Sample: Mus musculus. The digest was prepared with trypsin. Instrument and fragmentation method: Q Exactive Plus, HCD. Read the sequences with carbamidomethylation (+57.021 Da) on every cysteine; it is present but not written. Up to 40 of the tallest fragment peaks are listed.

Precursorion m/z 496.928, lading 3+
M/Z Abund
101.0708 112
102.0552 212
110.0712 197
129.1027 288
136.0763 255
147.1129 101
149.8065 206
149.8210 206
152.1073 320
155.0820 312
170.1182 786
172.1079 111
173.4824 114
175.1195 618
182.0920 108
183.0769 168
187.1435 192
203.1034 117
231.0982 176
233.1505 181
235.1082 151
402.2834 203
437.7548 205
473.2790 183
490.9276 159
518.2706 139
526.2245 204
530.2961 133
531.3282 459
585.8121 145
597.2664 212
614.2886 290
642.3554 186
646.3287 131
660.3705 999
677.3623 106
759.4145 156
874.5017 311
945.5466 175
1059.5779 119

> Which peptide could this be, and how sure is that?
QATENAK(hib)EEVKR
Certainty: probable, 90%

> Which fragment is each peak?
175.12 y1, 402.28 y3, 531.33 y4, 660.37 y5, 874.50 y6, 437.75 y6²⁺, 945.55 y7, 473.28 y7²⁺, 1059.58 y8, 530.30 y8²⁺, 642.36 y5-H2O, 585.81 y9-H2O²⁺, 182.09 b2-H2O, 183.08 b2-NH3, 526.22 b5-H2O, 597.27 b6-H2O, 101.07 a1, 172.11 a2, 490.93 precursor-H2O³⁺, 203.10 internal TE-CO, 231.10 internal TE, 102.06 immonium E

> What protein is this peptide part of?
Elongation factor 1-gamma (Eef1g, Q9D8N0), residues 126 to 137.